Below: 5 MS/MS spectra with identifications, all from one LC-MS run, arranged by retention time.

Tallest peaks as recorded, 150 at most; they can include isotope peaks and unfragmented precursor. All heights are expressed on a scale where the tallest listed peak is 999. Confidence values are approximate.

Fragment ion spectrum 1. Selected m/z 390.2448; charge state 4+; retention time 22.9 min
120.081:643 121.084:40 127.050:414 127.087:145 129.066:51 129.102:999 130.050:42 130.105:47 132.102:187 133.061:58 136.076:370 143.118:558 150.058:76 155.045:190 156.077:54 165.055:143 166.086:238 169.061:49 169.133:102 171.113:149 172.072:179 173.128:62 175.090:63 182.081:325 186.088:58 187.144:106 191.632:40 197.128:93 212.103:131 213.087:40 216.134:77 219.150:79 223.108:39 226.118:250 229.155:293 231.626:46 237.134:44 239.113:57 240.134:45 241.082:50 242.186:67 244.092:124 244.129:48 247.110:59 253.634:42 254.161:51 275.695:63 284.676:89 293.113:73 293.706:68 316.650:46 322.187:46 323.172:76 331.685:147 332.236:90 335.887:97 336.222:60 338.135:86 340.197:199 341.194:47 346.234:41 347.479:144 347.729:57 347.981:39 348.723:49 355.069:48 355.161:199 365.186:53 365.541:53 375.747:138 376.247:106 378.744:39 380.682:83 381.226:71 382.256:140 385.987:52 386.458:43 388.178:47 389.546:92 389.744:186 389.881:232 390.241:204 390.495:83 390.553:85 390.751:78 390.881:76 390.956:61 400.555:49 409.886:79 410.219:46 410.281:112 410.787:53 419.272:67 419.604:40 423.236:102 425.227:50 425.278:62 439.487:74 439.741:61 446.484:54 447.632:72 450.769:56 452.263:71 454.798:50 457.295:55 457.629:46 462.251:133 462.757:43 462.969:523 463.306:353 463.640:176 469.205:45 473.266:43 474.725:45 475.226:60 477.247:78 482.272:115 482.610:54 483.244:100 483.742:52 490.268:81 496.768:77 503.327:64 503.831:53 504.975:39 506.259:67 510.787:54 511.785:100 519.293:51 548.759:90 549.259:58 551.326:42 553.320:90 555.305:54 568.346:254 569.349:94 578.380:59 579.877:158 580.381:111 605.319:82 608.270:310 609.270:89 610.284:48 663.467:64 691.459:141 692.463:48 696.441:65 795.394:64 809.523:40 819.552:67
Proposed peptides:
1. GNPRKPVLKPNKPL | confident
Theoretical neutral mass: 1556.9515 Da; Precursor error: -0.9 ppm; Cleavages seen: 9 of 13; Protein: Small ribosomal subunit protein mS37 (CHCHD1, Q96BP2); Measured neutral mass: 1556.950 Da; Residues whose order the peaks leave open: G1-N2, P3-R4, P10-K12
Peak labels: y_1 (132.10), b_2-NH3 (155.05), b_2 (172.07), y_2 (229.16), y_5^2+ (284.68), y_9^3+ (335.89), y_9^3+ M+1 (336.22), y_12^4+ (347.48), y_12^4+ M+1 (347.73), y_12^4+ M+2 (347.98), y_6^2+ (348.72), prec-NH3^4+ (385.99), b_4 (425.23), y_8^2+ (454.80), y_12^3+ (462.97), y_12^3+ M+1 (463.31), y_12^3+ M+2 (463.64), y_9^2+ (503.33), y_9^2+ M+1 (503.83), b_5 (553.32), y_5 (568.35), y_5 M+1 (569.35), y_6 (696.44), y_7 (809.52)

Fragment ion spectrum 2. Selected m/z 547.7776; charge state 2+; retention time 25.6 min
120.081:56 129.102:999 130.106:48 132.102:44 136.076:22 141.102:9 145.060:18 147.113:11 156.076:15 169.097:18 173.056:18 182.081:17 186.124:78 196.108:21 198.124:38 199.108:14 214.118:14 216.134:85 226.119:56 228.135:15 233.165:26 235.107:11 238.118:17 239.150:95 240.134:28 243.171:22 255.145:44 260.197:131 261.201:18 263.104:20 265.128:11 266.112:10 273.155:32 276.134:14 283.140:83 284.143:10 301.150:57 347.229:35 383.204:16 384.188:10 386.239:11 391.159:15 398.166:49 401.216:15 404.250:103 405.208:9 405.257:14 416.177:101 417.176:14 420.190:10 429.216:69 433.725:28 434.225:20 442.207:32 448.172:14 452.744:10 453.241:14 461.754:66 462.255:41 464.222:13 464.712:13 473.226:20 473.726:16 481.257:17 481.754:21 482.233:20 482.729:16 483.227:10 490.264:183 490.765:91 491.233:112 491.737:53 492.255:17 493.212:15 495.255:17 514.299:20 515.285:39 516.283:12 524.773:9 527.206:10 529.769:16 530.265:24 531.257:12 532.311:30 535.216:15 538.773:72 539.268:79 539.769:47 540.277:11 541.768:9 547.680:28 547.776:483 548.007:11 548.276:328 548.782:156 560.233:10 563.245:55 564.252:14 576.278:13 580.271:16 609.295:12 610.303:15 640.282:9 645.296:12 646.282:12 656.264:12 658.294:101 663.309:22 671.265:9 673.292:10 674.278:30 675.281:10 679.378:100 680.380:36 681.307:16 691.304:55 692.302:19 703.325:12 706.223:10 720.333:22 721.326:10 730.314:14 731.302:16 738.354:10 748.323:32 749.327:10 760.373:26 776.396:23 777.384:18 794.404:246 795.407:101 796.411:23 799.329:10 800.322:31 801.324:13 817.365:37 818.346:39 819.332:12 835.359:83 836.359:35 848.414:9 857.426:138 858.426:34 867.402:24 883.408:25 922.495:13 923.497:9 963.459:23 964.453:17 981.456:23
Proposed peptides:
1. DGKDFQGSKL | confident
Theoretical neutral mass: 1093.5404 Da; Precursor error: +0.2 ppm; Cleavages seen: 9 of 9; Protein: RNA-binding protein EWS (EWSR1, Q01844); Measured neutral mass: 1093.541 Da; Residues whose order the peaks leave open: none
Peak labels: Imm-F (120.08), y_1 (132.10), a_2 (145.06), b_2 (173.06), GK internal (186.12), SK-H2O internal (198.12), SK internal (216.13), DF-CO internal (235.11), y_2-NH3 (243.17), y_2 (260.20), y_2 M+1 (261.20), DF internal (263.10), a_3 (273.16), FQ internal (276.13), b_3-H2O (283.14), b_3-H2O M+1 (284.14), b_3 (301.15), y_3 (347.23), y_4-H2O (386.24), DFQ internal (391.16), b_4-H2O (398.17), QGSK internal (401.22), y_4 (404.25), y_4 M+1 (405.26), b_4 (416.18), FQGS internal (420.19), y_8-H2O^2+ (452.74), y_8-NH3^2+ (453.24), y_8^2+ (461.75), y_8^2+ M+1 (462.26), b_9-H2O^2+ (473.23), b_9-H2O^2+ M+1 (473.73), y_9-H2O^2+ (481.26), y_9-NH3^2+ (481.75), b_9^2+ (482.23), y_9^2+ (490.26), y_9^2+ M+1 (490.77), y_5-H2O (514.30), y_5-NH3 (515.29), y_5 (532.31), prec-H2O^2+ (538.77), prec-NH3^2+ (539.27), prec-NH3^2+ M+1 (539.77), prec^2+ (547.78), prec^2+ M+1 (548.28), prec^2+ M+2 (548.78), b_5 (563.25), b_5 M+1 (564.25), a_6 (663.31), b_6-H2O (673.29), b_6-NH3 (674.28), b_6-NH3 M+1 (675.28), y_6 (679.38), y_6 M+1 (680.38), b_6 (691.30), b_6 M+1 (692.30), a_7 (720.33), b_7-H2O (730.31), b_7-NH3 (731.30), b_7 (748.32), b_7 M+1 (749.33), y_7-H2O (776.40), y_7-NH3 (777.38), y_7 (794.40), y_7 M+1 (795.41), y_7 M+2 (796.41), b_8 (835.36), b_8 M+1 (836.36), y_8 (922.50), y_8 M+1 (923.50), b_9 (963.46)

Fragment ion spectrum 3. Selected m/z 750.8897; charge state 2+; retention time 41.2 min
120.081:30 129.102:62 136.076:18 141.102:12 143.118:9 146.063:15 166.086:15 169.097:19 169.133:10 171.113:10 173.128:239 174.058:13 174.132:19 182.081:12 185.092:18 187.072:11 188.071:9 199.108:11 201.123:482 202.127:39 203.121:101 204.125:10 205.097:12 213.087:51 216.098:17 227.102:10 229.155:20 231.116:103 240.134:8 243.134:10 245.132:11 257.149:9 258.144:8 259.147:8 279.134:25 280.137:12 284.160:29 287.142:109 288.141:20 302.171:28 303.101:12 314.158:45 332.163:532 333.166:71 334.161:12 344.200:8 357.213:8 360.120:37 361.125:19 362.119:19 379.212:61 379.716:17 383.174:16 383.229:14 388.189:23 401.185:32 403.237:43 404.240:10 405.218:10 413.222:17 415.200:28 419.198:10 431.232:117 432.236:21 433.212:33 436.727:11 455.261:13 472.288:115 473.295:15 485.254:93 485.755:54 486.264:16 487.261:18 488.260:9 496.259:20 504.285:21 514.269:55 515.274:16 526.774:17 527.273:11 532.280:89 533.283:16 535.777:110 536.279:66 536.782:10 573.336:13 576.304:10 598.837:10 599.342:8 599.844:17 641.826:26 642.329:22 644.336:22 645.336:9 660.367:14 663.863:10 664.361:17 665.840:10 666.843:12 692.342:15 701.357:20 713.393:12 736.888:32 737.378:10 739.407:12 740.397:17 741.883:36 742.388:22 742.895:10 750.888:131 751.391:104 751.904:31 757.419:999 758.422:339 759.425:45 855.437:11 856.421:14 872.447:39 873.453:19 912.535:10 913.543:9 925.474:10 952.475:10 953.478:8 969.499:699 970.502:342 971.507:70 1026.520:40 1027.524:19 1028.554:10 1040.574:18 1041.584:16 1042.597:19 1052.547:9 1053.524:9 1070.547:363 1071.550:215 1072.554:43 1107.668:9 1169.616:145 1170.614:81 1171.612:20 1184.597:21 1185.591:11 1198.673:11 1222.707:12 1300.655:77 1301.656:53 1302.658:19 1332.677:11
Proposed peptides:
1. SIMVTPDPSTPSRL | confident
Theoretical neutral mass: 1499.7654 Da; Precursor error: -0.4 ppm; Cleavages seen: 9 of 13; Protein: tRNA (34-2'-O)-methyltransferase regulator WDR6 (WDR6, Q9NNW5); Measured neutral mass: 1499.765 Da; Residues whose order the peaks leave open: S1-I2, P11-L14
Peak labels: TP-CO internal (171.11), a_2 (173.13), a_2 M+1 (174.13), PS internal (185.09), TP internal (199.11), b_2 (201.12), b_2 M+1 (202.13), MV-CO internal (203.12), MV-CO internal M+1 (204.13), PD internal (213.09), MV internal (231.12), IM internal (245.13), b_3 (332.16), b_3 M+1 (333.17), IMV internal (344.20), y_7^2+ (379.21), y_7^2+ M+1 (379.72), a_4 (403.24), a_4 M+1 (404.24), b_4-H2O (413.22), b_4 (431.23), b_4 M+1 (432.24), y_8^2+ (436.73), y_4-NH3 (455.26), y_4 (472.29), y_4 M+1 (473.30), y_9^2+ (485.25), y_9^2+ M+1 (485.76), a_5 (504.29), b_5-H2O (514.27), b_5-H2O M+1 (515.27), y_10-H2O^2+ (526.77), y_10-H2O^2+ M+1 (527.27), b_5 (532.28), b_5 M+1 (533.28), y_10^2+ (535.78), y_10^2+ M+1 (536.28), y_10^2+ M+2 (536.78), y_5 (573.34), y_11-H2O^2+ (576.30), y_12-H2O^2+ (641.83), y_12-H2O^2+ M+1 (642.33), y_6 (660.37), y_7-H2O (739.41), y_7-NH3 (740.40), prec-H2O^2+ (741.88), prec-H2O^2+ M+1 (742.39), prec-H2O^2+ M+2 (742.90), prec^2+ (750.89), prec^2+ M+1 (751.39), y_7 (757.42), y_7 M+1 (758.42), y_7 M+2 (759.43), y_8 (872.45), y_8 M+1 (873.45), y_9-NH3 (952.48), y_9-NH3 M+1 (953.48), y_9 (969.50), y_9 M+1 (970.50), y_9 M+2 (971.51), y_10-NH3 (1053.52), y_10 (1070.55), y_10 M+1 (1071.55), y_10 M+2 (1072.55), y_11 (1169.62), y_11 M+1 (1170.61), y_11 M+2 (1171.61), y_12 (1300.66), y_12 M+1 (1301.66), y_12 M+2 (1302.66)

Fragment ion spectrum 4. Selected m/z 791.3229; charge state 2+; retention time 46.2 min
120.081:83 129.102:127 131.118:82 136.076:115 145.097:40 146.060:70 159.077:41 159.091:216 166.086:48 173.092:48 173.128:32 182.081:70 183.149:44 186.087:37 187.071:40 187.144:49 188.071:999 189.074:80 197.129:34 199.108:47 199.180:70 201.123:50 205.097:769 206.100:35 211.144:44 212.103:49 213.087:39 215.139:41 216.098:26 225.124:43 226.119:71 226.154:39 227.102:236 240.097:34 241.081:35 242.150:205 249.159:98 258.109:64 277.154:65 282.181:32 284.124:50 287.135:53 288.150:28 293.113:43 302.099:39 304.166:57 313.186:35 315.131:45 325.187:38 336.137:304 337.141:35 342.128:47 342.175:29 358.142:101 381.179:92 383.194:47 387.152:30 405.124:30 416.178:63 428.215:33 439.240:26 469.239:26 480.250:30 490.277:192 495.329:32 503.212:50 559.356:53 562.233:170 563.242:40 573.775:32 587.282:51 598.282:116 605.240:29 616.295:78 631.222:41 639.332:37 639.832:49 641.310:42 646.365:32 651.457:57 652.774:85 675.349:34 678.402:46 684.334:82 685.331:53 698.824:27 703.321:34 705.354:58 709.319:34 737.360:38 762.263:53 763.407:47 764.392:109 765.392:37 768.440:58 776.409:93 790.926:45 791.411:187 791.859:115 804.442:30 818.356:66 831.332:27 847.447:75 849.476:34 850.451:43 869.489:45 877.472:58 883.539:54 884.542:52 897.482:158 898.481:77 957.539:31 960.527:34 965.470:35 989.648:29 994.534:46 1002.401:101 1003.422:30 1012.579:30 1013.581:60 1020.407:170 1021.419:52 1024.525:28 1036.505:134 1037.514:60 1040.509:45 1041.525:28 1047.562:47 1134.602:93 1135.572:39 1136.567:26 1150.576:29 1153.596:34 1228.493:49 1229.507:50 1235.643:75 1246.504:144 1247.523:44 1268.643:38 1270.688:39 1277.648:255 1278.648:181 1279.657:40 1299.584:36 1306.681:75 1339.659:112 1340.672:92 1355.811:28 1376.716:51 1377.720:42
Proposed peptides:
1. TGQESLSDSDPEMW | confident
Theoretical neutral mass: 1580.6301 Da; Precursor error: +0.7 ppm; Cleavages seen: 10 of 13; Protein: Serine hydroxymethyltransferase, mitochondrial (SHMT2, P34897); Measured neutral mass: 1580.631 Da; Residues whose order the peaks leave open: T1-G2, S9-D10, P11-E12
Peak labels: b_2 (159.08), Imm-W (159.09), y_1 (205.10), y_1 M+1 (206.10), b_3 (287.14), GQE internal (315.13), y_2 (336.14), y_2 M+1 (337.14), DPE internal (342.13), PEM internal (358.14), SDSD internal (405.12), b_4 (416.18), b_5 (503.21), y_4 (562.23), b_6-H2O (598.28), b_6 (616.30), b_7 (703.32), b_8 (818.36), b_10-H2O (1002.40), b_10 (1020.41), b_10 M+1 (1021.42), b_12-H2O (1228.49), b_12 (1246.50)

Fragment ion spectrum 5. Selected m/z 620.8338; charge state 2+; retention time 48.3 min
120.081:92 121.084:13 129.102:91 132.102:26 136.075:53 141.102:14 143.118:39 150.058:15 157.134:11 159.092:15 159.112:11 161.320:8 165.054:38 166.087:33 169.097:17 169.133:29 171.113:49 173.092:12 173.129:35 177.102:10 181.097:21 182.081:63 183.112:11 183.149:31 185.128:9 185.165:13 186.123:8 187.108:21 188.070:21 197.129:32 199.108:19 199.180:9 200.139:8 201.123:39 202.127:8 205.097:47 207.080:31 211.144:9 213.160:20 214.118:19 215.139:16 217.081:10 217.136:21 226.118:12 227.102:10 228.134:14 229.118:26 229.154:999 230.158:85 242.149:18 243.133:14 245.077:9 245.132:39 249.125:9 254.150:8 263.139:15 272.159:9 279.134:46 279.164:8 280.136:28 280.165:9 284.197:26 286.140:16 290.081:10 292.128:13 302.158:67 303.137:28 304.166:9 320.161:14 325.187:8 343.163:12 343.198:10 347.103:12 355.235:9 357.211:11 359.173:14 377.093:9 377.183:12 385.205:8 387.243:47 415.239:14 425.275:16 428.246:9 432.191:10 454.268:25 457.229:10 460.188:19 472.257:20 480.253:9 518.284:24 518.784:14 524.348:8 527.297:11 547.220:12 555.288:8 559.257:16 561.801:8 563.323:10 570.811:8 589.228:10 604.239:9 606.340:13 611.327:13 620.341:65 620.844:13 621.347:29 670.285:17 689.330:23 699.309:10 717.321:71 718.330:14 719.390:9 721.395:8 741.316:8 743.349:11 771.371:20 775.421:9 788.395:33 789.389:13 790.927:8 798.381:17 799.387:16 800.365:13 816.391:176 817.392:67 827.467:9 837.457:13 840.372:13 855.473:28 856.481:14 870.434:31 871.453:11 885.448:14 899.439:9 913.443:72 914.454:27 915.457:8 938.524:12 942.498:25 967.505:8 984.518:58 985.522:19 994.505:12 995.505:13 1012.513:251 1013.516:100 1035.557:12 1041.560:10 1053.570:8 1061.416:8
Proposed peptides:
1. KEC[Carbamidomethyl]EGIVPVPL | confident
Theoretical neutral mass: 1239.6533 Da; Precursor error: -0.2 ppm; Cleavages seen: 7 of 10; Protein: Small ribosomal subunit protein bS6m (MRPS6, P82932); Measured neutral mass: 1239.653 Da; Residues whose order the peaks leave open: K1-E4
Peak labels: y_1 (132.10), GI-CO internal (143.12), VP-CO internal (169.13), GI internal (171.11), IV-CO internal (185.17), VP internal (197.13), y_2-H2O (211.14), IV internal (213.16), y_2 (229.15), y_2 M+1 (230.16), EC[Carbamidomethyl] internal (290.08), C[Carbamidomethyl]EG internal (347.10), y_4 (425.28), b_8^2+ (457.23), C[Carbamidomethyl]EGI internal (460.19), y_5 (524.35), b_4 (547.22), b_10^2+ (555.29), b_5 (604.24), a_6 (689.33), b_6-H2O (699.31), b_6 (717.32), b_6 M+1 (718.33), a_7 (788.40), b_7-H2O (798.38), b_7-H2O M+1 (799.39), b_7 (816.39), b_7 M+1 (817.39), a_8 (885.45), b_8 (913.44), b_8 M+1 (914.45), b_8 M+2 (915.46), a_9 (984.52), a_9 M+1 (985.52), b_9-H2O (994.51), b_9-H2O M+1 (995.51), b_9 (1012.51), b_9 M+1 (1013.52)

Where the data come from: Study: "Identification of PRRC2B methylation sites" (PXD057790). Biological source: Homo sapiens. Conditions of this sample: strain: HEK 293T; extract: chymotrypsin digest. Peptides were produced with chymotrypsin as the protease. Peptides were fragmented with HCD and the spectra were recorded on Q Exactive.